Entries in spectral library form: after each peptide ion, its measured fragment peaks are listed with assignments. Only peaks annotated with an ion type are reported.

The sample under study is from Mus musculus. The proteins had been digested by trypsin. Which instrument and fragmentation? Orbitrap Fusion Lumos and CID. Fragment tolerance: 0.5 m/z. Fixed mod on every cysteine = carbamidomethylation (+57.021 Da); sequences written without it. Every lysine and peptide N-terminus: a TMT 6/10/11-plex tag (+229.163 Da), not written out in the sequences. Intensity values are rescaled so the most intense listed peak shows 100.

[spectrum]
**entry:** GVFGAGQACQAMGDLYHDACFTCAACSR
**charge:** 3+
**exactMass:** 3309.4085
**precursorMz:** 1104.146
moz:422.07; int:16; annotation:y3,
moz:661.25; int:28; annotation:b5,
moz:724.11; int:32; annotation:y6,
moz:728.25; int:19; annotation:y12(2+),
moz:825.11; int:53; annotation:y7,
moz:846.46; int:24; annotation:b7,
moz:866.80; int:29; annotation:y14(2+),
moz:917.31; int:45; annotation:b8,
moz:918.35; int:22; annotation:b8 13C,
moz:952.64; int:18; annotation:y16(2+),
moz:972.33; int:33; annotation:y8,
moz:997.25; int:38; annotation:b17(2+),
moz:1054.84; int:52; annotation:b18(2+),
moz:1077.38; int:34; annotation:b9,
moz:1089.94; int:22; annotation:b19(2+),
moz:1132.32; int:29; annotation:y9,
moz:1133.45; int:19; annotation:y9 13C,
moz:1203.45; int:78; annotation:y10,
moz:1204.49; int:46; annotation:y10 13C,
moz:1243.52; int:19; annotation:b21(2+),
moz:1285.56; int:19; annotation:b22-NH3(2+) or b22-H2O(2+),
moz:1318.52; int:100; annotation:y11,
moz:1319.48; int:43; annotation:y11 13C,
moz:1410.00; int:22; annotation:b24(2+),
moz:1455.60; int:47; annotation:y12,
moz:1525.49; int:17; annotation:b26(2+),
moz:1568.77; int:20; annotation:b27(2+),
moz:1579.65; int:39; annotation:b14,
moz:1618.57; int:19; annotation:y13,
moz:1692.76; int:26; annotation:b15,
moz:1693.82; int:24; annotation:b15 13C,
moz:1855.87; int:18; annotation:b16
Chance of being right: 0.99